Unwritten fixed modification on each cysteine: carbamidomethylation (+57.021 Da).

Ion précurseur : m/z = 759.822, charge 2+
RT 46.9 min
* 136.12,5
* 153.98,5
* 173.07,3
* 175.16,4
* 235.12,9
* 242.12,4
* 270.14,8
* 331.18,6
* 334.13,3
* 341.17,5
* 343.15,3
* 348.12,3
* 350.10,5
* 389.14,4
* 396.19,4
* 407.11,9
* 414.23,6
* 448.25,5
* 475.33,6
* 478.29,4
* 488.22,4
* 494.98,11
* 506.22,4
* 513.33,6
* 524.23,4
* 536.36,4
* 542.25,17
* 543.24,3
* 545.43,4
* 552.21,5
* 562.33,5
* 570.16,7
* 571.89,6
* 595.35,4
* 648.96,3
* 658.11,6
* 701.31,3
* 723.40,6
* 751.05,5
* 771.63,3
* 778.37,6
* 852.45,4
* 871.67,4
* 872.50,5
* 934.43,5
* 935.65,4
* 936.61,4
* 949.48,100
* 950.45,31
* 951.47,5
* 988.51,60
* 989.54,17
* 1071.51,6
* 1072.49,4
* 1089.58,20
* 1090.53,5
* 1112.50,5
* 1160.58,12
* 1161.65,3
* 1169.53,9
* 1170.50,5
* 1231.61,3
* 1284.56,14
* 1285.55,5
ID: SM(ox)DGYPEQFCVR(me)
ID confidence: 0.65
Fragment matches:
* 136.12,5 imm(Y)
* 153.98,5 ?
* 173.07,3 ?
* 175.16,4 ?
* 235.12,9 b2
* 242.12,4 ?
* 270.14,8 y2-H2O
* 331.18,6 ?
* 334.13,3 ?
* 341.17,5 ?
* 343.15,3 ?
* 348.12,3 ?
* 350.10,5 b3
* 389.14,4 b4-H2O
* 396.19,4 ?
* 407.11,9 b4
* 414.23,6 ?
* 448.25,5 y3
* 475.33,6 y7^2
* 478.29,4 ?
* 488.22,4 ?
* 494.98,11 ?
* 506.22,4 ?
* 513.33,6 ?
* 524.23,4 ?
* 536.36,4 ?
* 542.25,17 a5
* 543.24,3 ?
* 545.43,4 ?
* 552.21,5 b5-H2O
* 562.33,5 ?
* 570.16,7 b5
* 571.89,6 ?
* 595.35,4 y4
* 648.96,3 ?
* 658.11,6 ?
* 701.31,3 ?
* 723.40,6 y5
* 751.05,5 ?
* 771.63,3 ?
* 778.37,6 b7-H2O
* 852.45,4 y6
* 871.67,4 ?
* 872.50,5 ?
* 934.43,5 ?
* 935.65,4 ?
* 936.61,4 ?
* 949.48,100 y7
* 950.45,31 y7 13C
* 951.47,5 ?
* 988.51,60 ?
* 989.54,17 ?
* 1071.51,6 b9
* 1072.49,4 b9 13C
* 1089.58,20 ?
* 1090.53,5 ?
* 1112.50,5 y8
* 1160.58,12 ?
* 1161.65,3 ?
* 1169.53,9 y9
* 1170.50,5 y9 13C
* 1231.61,3 ?
* 1284.56,14 y10
* 1285.55,5 y10 13C

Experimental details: Derived from Homo sapiens. Recorded for this sample: strain: HEK293T; material: cells; treatment: biotin; extract: streptavidin pull-down of biotinylated proteins. Protein cleavage by trypsin. Which instrument and fragmentation? Orbitrap Fusion and HCD. Fragments were measured at unit resolution, so match them within 0.5 m/z.